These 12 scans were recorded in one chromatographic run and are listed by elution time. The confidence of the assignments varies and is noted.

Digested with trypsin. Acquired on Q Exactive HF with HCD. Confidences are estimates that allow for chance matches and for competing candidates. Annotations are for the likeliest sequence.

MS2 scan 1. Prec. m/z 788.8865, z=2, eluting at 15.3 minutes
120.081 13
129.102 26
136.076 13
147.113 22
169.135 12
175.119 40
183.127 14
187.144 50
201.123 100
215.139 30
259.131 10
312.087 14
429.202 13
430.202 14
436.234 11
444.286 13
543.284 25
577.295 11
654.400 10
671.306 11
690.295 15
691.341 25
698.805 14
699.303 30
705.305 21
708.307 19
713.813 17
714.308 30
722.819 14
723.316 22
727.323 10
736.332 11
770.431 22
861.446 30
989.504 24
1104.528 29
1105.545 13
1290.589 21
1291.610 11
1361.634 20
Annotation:
  175.119 y1
  187.144 a2
  215.139 b2
  577.295 y5
  691.341 y6
  861.446 y8
  989.504 y10
  1104.528 y11
  1290.589 y13
  1361.634 y14
What it could be:
1. TLAGEDGAGINSDLSR isolated at M+1 | almost certain

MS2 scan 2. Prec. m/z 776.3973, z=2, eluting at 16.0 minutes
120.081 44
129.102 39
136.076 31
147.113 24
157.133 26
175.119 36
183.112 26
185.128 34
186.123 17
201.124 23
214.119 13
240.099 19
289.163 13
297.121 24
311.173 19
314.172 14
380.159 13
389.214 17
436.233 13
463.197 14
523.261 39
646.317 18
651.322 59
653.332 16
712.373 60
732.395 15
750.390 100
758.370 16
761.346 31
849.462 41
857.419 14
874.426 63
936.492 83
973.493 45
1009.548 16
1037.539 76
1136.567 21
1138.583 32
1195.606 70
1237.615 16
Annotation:
  129.102 y1-H2O
  136.076 imm(Y)
  147.113 y1
  157.133 a2
  185.128 b2
  314.172 b3
  389.214 y3
  646.317 y5
  761.346 y6
  874.426 y7
  973.493 y8
  1136.567 y9
  1237.615 y10
What it could be:
1. LAETYVLDEQNQK isolated at M+1 | highly likely

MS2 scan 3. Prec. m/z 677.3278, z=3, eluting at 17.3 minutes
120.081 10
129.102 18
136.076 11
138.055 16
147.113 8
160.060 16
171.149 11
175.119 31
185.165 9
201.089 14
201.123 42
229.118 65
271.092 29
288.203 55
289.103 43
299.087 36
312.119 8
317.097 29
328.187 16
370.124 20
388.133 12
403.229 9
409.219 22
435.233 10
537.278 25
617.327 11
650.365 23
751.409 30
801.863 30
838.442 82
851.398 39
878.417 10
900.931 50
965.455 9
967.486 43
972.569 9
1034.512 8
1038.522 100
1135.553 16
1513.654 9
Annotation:
  175.119 y1
  201.123 a2
  229.118 b2
  288.203 y2
  328.187 b3
  403.229 y3
  617.327 y5
  801.863 y14++
  851.398 y15++
  900.931 y16++
  965.455 y17++
What it could be:
1. VEVVAC[+58.0055]RPNGDVDVDDLR isolated at M+1 | highly likely

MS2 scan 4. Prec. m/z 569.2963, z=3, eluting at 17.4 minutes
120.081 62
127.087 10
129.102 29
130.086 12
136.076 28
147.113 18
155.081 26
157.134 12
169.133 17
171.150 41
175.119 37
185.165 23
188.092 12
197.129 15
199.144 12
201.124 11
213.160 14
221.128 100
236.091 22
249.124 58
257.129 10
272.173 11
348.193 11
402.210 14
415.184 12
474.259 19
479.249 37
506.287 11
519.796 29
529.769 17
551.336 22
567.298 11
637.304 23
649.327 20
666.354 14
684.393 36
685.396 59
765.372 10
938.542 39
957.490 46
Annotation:
  120.081 imm(F)
  127.087 internal PG-CO
  136.076 imm(Y)
  155.081 internal PG
  175.119 y1
  185.165 internal VL-CO
  213.160 internal VL
  221.128 a2
  249.124 b2
  348.193 b3
  402.210 y6++
  479.249 y8++
  529.769 y9++
  567.298 y4
  649.327 y5-NH3
  666.354 y5
  957.490 y8
What it could be:
1. TFVLADTPGHVQYTR isolated at M+1 | almost certain

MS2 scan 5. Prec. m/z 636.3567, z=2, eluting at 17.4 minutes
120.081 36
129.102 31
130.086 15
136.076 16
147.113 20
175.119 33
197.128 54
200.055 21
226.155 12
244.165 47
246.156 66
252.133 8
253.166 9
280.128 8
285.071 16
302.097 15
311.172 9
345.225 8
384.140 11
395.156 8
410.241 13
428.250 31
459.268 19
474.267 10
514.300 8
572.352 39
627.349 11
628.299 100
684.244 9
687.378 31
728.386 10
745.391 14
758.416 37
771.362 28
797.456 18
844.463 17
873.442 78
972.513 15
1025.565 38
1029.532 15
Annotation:
  175.119 y1
  246.156 y2
  253.166 b2-NH3
  474.267 y4
  627.349 p-NH3++
  797.456 b7
  1025.565 b9
What it could be:
1. IRVEIADIDAR isolated at M+1 | about even

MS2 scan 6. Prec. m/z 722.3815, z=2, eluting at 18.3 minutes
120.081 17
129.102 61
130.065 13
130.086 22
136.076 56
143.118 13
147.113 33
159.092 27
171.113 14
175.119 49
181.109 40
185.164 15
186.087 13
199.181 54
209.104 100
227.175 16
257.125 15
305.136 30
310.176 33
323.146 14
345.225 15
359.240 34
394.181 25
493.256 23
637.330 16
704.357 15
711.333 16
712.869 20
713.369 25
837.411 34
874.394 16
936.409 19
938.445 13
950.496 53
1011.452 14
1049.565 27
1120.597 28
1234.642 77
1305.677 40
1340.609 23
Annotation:
  136.076 imm(Y)
  143.118 internal AV-CO
  171.113 internal AV
  175.119 y1
  181.109 a2
  186.087 internal AN
  209.104 b2
  257.125 internal ANA
  305.136 b3-H2O
  323.146 b3
  359.240 y3
  394.181 b4
  493.256 b5
  637.330 y5
  712.869 p-H2O++
  713.369 p-H2O++ isotope
  837.411 y7
  950.496 y8
  1049.565 y9
  1120.597 y10
  1234.642 y11
  1305.677 y12
What it could be:
1. HANAVLAEYDALR isolated at M+1 | highly likely

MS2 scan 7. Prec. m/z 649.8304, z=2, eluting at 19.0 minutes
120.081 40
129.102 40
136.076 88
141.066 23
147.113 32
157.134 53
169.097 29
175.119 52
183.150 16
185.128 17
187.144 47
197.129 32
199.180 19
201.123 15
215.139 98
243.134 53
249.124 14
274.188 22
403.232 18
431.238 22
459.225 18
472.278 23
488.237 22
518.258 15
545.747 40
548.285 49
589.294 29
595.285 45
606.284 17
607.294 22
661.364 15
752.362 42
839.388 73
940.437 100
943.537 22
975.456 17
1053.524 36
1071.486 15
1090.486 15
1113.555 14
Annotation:
  136.076 imm(Y)
  175.119 y1
  215.139 a2
  243.134 b2
  274.188 y2
  403.232 y3
  518.258 y4
  589.294 y5
  752.362 y6
  839.388 y7
  940.437 y8
  1053.524 y9
What it could be:
1. ELLTSYADEVR isolated at M+3 | almost certain

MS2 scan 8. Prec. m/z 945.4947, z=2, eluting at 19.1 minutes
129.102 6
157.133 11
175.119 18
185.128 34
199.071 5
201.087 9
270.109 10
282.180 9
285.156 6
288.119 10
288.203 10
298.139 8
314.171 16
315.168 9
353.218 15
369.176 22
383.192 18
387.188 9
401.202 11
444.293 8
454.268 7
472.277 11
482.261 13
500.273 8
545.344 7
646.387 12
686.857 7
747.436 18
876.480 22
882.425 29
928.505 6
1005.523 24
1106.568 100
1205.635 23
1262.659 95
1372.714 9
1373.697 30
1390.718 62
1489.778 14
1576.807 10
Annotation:
  157.133 a2
  175.119 y1
  185.128 b2
  201.087 internal AE
  270.109 internal AES-H2O
  285.156 internal VQG
  288.119 internal AES
  288.203 y2
  314.171 b3
  315.168 internal SVQ
  383.192 b4-H2O
  387.188 internal AESV
  401.202 b4
  444.293 y4
  472.277 a5
  482.261 b5-H2O
  500.273 b5
  545.344 y5
  646.387 y6
  686.857 y13-H2O++
  747.436 y7
  876.480 y8
  1005.523 y9
  1106.568 y10
  1205.635 y11
  1262.659 y12
  1372.714 y13-H2O
  1373.697 y13-NH3
  1390.718 y13
  1489.778 y14
  1576.807 y15
What it could be:
1. IAESVQGVTEETTTGVLR | almost certain

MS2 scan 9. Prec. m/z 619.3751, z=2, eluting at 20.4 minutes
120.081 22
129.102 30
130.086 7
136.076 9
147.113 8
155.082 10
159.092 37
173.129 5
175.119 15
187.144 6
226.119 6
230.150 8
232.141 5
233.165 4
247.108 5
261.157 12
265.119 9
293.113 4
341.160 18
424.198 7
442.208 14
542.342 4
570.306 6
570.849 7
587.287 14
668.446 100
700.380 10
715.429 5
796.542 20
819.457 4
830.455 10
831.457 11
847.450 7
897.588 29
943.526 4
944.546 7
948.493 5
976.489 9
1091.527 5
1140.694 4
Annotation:
  155.082 b2
  159.092 imm(W)
  175.119 y1
  230.150 internal TK
  232.141 y2
  341.160 b3
  424.198 b4-H2O
  442.208 b4
  542.342 y9++
  570.306 b5
  570.849 y10++
  668.446 y6
  796.542 y7
  897.588 y8
  1140.694 y10
What it could be:
1. PGWTKPIIIGR | almost certain

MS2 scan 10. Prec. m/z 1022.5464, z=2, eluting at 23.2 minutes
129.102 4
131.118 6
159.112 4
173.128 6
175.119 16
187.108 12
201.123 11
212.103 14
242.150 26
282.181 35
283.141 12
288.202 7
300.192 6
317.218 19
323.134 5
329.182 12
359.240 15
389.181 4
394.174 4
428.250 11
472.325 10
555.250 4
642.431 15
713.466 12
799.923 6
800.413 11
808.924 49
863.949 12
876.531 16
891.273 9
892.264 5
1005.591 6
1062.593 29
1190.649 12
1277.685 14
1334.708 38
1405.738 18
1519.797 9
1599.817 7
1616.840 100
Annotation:
  159.112 a2
  173.128 internal SL-CO
  175.119 y1
  187.108 b2
  201.123 internal SL
  212.103 internal PN
  242.150 internal LQ
  282.181 b3-H2O
  283.141 internal PNA
  288.202 y2
  300.192 b3
  329.182 internal SLQ
  359.240 y3
  428.250 b4
  472.325 y4
  555.250 internal PNAGSQ
  642.431 y6
  713.466 y7
  799.923 y16-H2O++
  800.413 y16-NH3++
  808.924 y16++
  863.949 y17-H2O++
  876.531 y8
  1062.593 y10
  1190.649 y11
  1277.685 y12
  1334.708 y13
  1405.738 y14
  1519.797 y15
  1599.817 y16-NH3
  1616.840 y16
What it could be:
1. VSLQPNAGSQGEYAGLLAIR | almost certain

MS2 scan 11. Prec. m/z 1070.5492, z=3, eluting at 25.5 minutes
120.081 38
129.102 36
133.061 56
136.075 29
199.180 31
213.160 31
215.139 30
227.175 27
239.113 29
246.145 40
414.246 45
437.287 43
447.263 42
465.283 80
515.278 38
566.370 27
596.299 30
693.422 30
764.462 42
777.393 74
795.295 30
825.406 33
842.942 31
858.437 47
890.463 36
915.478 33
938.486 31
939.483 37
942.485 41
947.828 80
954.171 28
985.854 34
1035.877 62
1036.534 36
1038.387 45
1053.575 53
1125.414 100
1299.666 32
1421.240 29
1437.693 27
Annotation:
  120.081 imm(F)
  129.102 y1-H2O
  136.075 imm(Y)
  199.180 a2
  227.175 b2
  825.406 y7
  938.486 y8
  939.483 y8 isotope
What it could be:
1. LLATTGYTTLDPGFVNTASTSSAITYIDGEK isolated at M+2 | about even

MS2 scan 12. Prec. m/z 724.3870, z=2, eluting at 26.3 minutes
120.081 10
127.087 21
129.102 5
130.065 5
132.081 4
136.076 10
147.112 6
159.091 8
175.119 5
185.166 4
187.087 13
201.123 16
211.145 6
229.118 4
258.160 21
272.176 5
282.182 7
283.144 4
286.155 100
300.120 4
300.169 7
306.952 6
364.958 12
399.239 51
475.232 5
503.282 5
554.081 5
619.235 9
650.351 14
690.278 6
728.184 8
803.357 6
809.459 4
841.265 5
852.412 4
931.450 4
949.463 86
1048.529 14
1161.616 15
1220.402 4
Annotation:
  120.081 imm(F)
  129.102 y1-H2O
  147.112 y1
  159.091 imm(W)
  258.160 a2
  272.176 internal WL-CO
  286.155 b2
  300.120 internal PSD
  300.169 internal WL
  399.239 b3
  475.232 y9++
  503.282 y5
  619.235 internal PSDFGD
  650.351 y6
  852.412 y8
  931.450 y9-H2O
  949.463 y9
  1048.529 y10
  1161.616 y11
What it could be:
1. VWLVPSDFGDALK isolated at M+1 | almost certain